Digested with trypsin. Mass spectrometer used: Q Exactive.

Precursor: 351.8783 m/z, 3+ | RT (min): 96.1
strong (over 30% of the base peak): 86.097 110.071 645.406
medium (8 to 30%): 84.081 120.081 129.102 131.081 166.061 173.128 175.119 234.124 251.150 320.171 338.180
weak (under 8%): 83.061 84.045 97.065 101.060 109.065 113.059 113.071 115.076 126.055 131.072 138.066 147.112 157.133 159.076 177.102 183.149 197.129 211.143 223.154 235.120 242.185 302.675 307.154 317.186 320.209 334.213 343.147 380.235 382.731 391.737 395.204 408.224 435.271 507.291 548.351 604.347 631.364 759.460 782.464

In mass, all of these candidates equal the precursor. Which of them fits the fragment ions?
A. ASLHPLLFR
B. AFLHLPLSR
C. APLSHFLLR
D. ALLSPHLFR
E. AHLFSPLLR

Answer: A, ASLHPLLFR. Compare the matched b and y ions: 7 for A, 1 for B, 2 for C, 2 for D and 1 for E.

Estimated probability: 0.99
What each peak is: {"y5": 645.41, "Imm-H": 110.07, "Imm-L/I": 86.10, "LH internal": 251.15, "y1": 175.12, "SLH-18 internal": 320.17, "SLH internal": 338.18, "Imm-F": 120.08, "a2": 131.08, "y3": 435.27, "PL-28 internal": 183.15, "y4": 548.35, "y6(2+)": 391.74, "LH-28 internal": 223.15, "b2": 159.08, "y6": 782.46, "PL internal": 211.14, "HP internal": 235.12}